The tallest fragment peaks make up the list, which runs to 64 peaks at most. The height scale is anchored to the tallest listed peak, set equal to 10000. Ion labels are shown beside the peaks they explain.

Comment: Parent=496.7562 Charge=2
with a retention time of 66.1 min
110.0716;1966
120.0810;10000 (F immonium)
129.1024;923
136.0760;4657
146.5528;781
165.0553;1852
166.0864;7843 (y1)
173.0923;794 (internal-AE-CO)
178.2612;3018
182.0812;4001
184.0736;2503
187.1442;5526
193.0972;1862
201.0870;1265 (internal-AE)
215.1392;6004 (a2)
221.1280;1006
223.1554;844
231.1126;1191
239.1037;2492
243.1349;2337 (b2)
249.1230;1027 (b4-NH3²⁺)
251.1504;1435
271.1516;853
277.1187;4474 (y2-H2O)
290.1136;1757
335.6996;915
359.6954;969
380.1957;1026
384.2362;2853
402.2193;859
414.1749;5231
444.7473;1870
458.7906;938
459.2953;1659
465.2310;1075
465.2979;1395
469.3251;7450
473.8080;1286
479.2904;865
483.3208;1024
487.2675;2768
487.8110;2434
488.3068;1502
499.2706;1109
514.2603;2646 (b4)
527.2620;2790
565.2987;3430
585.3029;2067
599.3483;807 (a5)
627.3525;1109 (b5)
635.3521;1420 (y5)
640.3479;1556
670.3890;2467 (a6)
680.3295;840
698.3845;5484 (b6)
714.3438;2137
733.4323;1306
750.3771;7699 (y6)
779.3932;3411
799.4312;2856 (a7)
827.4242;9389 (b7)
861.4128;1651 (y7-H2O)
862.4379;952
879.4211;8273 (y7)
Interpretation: LEDRIAEF - highly likely, 90%; LEDRLAEF - less likely, 5%
Share of listed intensity explained: 46%
Backbone bonds with an ion: 7 of 7
Residues the ladder does not order: none

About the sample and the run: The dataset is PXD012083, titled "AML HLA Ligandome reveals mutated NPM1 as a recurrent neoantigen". The sample was sourced from Homo sapiens. The peptides were not produced by a protease digestion step. Fragmentation was done with HCD.